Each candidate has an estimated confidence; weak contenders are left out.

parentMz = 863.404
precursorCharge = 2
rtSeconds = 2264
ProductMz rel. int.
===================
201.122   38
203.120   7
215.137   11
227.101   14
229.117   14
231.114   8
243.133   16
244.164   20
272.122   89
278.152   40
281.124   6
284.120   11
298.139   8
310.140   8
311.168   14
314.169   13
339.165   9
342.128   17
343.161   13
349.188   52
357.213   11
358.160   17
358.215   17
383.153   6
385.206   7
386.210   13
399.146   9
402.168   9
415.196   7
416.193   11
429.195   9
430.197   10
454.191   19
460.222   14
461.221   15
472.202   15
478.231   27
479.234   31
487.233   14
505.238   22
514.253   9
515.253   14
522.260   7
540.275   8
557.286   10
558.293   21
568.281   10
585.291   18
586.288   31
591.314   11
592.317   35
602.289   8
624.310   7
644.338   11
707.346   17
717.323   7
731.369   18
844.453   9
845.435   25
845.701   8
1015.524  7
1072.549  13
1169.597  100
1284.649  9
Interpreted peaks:
y6	644.338
y7 +S	731.369
y8 +L	844.453
y10 +GN	1015.524
y11 +G	1072.549
y12 +P	1169.597
y13 +D	1284.649
y14^2+ +E	707.346
Sequence: TGGPEDPGGNLSGGNIQR, probability 90%
PTMs: none; Molecular formula: C69H112N24O28; Theoretical neutral mass: 1724.8078 Da; Cleavages seen: 8 of 17; Order not fixed by the main ion series: T1-P4, G9-N10, G13-R18

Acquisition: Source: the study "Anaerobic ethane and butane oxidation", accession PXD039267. Two anaerobic bioreactor enrichments seeded with wastewater sludge were fed ethane or butane with nitrate to study nitrate-dependent oxidation of short-chain gaseous alkanes by "Ca. Alkanivorans nitratireducens". Metaproteomics was done on biomass taken in Phase 1 (nitrate reduction to nitrite and dinitrogen) and Phase 2 (nitrite reduction to ammonium and dinitrogen) of batch tests for each reactor. Cell pellets washed in PBS, lysed in 5% SDS with DTT, alkylated with iodoacetamide, S-Trap digestion; nanoLC-MS/MS on Q Exactive HF-X; searched against closed MAGs in Proteome Discoverer. The sample: organism: enrichment culture dominated by Candidatus Alkanivorans nitratireducens; material: enrichment culture cells; treatment: butane and nitrate; time: Phase 1 (nitrate reduction); setting: anaerobic bioreactor. The peptides come from proteins digested with trypsin. The data were collected using HCD fragmentation.